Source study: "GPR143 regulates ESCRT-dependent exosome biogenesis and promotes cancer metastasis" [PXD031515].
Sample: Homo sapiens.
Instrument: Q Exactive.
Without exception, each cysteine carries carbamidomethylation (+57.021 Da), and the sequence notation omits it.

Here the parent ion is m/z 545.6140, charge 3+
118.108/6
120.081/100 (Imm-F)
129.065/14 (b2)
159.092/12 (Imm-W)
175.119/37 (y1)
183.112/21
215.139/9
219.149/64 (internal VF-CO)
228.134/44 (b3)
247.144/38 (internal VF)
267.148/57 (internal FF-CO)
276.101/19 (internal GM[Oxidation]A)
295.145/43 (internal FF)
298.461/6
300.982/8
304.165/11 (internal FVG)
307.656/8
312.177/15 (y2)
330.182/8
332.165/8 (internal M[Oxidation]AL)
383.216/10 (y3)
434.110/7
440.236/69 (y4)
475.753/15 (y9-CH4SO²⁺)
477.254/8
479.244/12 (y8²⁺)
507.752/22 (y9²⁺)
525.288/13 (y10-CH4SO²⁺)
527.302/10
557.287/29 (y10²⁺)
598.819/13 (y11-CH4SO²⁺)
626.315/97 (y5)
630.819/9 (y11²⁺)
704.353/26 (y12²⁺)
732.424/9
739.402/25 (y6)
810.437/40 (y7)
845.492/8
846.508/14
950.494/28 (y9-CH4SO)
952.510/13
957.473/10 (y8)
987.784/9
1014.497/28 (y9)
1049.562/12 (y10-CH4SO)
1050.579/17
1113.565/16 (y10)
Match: GAVFFVGM[Oxidation]ALWGAHR
Estimated probability: 99%
PTMs: oxidation on M8 | Calculated monoisotopic mass: 1633.8188 Da | Share of listed intensity explained: 85% | Protein match: Tuberin (TSC2, P49815) | Position in protein: 294-308 | Species: Homo sapiens | Observed mass: 1633.820 Da | Stretches of unproven order: G1-A2